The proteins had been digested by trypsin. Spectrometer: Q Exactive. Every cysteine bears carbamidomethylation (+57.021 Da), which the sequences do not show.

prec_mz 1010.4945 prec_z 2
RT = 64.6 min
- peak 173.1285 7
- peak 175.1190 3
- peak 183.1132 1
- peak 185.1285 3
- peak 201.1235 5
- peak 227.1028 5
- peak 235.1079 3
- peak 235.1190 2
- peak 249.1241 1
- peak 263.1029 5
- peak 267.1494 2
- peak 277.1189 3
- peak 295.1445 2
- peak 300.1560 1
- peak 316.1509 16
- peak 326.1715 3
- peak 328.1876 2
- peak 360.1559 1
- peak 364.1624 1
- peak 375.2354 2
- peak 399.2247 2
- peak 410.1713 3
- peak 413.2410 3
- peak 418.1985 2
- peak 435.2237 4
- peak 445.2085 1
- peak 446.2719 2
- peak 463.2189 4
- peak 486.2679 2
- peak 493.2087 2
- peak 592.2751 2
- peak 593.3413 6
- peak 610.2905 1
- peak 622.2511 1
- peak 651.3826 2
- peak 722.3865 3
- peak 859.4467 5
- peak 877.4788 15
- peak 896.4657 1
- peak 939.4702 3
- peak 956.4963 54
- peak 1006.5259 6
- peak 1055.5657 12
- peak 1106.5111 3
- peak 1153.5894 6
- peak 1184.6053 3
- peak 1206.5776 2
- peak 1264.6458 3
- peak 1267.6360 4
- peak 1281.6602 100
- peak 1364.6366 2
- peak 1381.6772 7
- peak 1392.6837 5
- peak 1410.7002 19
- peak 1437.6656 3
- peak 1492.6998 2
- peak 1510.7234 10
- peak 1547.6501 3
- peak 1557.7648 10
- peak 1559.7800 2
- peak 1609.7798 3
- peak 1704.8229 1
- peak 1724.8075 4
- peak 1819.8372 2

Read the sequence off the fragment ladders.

The neutral mass is 2018.974 Da for the 2+ precursor at m/z 1010.4945.

Stepping through the y ions from the C-terminus, beginning from water plus a proton (19.018):
y1 175.1190: +156.1012 = R
y? 446.2719: +271.1529 = an unread stretch
y? 593.3413: +147.0694 = F
y? 722.3865: +129.0452 = E
y? 859.4467: +137.0602 = H
y? 956.4963: +97.0496 = P
y? 1055.5657: +99.0694 = V
y? 1184.6053: +129.0396 = E
y? 1281.6602: +97.0549 = P
y? 1410.7002: +129.0400 = E
y? 1557.7648: +147.0646 = F
Step from the final y ion to the whole peptide (MH+): 462.22 = an unread stretch

b ions: N-terminus first, starting mass one proton (1.007):
b2 201.1235: +200.1162 = tentatively L/I + S, or T + V, order unknown
b3 316.1509: +115.0274 = D
b4 463.2189: +147.0680 = F
b5 610.2905: +147.0716 = F

Combined: <200.1162>DFFEPEVPHEF<271.1529>R. These steps give only the mass of each gap.

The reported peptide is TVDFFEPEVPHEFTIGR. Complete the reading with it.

Gap 200.1162 -> TV (200.116)
Gap 271.1529 -> TIG (271.153)
The peptide's calculated mass is 2018.974 Da.

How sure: 99%
Explained peaks: 173.1285: a2+, 175.1190: y1+, 183.1132: b2-H2O+, 201.1235: b2+, 227.1028: internal EP, 235.1079: internal DF-CO, 235.1190: internal PH, 249.1241: internal FT, 263.1029: internal DF, 267.1494: internal FF-CO, 277.1189: internal FE, 295.1445: internal FF, 316.1509: b3+, 326.1715: internal PEV, 364.1624: internal PHE, 410.1713: internal DFF, 435.2237: a4+, 445.2085: b4-H2O+, 446.2719: y4+, 463.2189: b4+, 592.2751: b5-H2O+, 593.3413: y5+, 610.2905: b5+, 722.3865: y6+, 859.4467: y7+, 939.4702: y8-NH3+, 956.4963: y8+, 1055.5657: y9+, 1184.6053: y10+, 1281.6602: y11+, 1392.6837: y12-H2O+, 1410.7002: y12+, 1557.7648: y13+